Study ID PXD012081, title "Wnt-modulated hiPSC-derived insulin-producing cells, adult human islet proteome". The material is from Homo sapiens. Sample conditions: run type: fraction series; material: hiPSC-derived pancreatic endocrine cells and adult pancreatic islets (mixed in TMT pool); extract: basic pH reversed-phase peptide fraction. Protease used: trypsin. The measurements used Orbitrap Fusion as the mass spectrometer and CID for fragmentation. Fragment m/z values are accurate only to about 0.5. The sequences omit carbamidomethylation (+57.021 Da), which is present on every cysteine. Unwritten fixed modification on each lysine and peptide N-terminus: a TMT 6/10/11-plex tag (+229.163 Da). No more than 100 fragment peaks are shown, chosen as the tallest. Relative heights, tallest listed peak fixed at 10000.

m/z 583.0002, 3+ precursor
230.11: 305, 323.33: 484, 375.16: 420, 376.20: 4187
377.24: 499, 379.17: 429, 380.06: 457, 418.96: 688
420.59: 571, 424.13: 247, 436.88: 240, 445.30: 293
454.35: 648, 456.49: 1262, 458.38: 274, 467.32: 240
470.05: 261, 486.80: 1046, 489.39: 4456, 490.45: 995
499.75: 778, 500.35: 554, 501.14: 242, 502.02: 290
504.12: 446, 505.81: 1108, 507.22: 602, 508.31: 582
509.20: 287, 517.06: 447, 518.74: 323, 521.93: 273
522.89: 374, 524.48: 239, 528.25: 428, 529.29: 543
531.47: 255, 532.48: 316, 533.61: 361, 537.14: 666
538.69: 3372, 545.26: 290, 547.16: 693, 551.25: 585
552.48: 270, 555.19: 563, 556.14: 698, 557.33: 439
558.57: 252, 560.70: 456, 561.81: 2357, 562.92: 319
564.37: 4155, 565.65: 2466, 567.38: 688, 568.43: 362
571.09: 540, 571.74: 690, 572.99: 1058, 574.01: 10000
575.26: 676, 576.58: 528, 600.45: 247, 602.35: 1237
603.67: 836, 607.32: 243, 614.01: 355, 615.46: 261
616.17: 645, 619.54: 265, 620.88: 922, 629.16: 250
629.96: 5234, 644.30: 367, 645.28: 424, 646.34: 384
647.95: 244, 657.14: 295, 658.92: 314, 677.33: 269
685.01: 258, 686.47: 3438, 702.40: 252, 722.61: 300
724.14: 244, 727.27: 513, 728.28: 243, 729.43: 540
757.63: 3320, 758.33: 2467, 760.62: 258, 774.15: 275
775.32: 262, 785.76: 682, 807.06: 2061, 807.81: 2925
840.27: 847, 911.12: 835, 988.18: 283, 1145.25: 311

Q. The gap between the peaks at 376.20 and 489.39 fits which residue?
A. The observed gap, 113.19, agrees with the residue mass of leucine or isoleucine (L/I), 113.08.

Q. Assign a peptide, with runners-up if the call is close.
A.
1. GYGGYIASM[Oxidation]ILK 0.99

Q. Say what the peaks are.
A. 376.20 (y1), 377.24 (y1 13C), 456.49 (b7(2+)), 489.39 (y2), 490.45 (y2 13C), 507.22 (b3), 564.37 (b4 or b9-H2O(2+)), 572.99 (b9(2+)), 602.35 (y3), 620.88 (y9(2+) or b10-H2O(2+)), 629.96 (b10(2+)), 686.47 (b11(2+)), 727.27 (b5), 728.28 (b5 13C), 840.27 (b6)

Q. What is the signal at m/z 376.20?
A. The peak at m/z 376.20 is assigned to y1, which represents the last residue (K), charge 1+.

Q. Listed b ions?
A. b3, b5, b6, b7, b9, b10 and b11.

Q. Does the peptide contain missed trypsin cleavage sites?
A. No.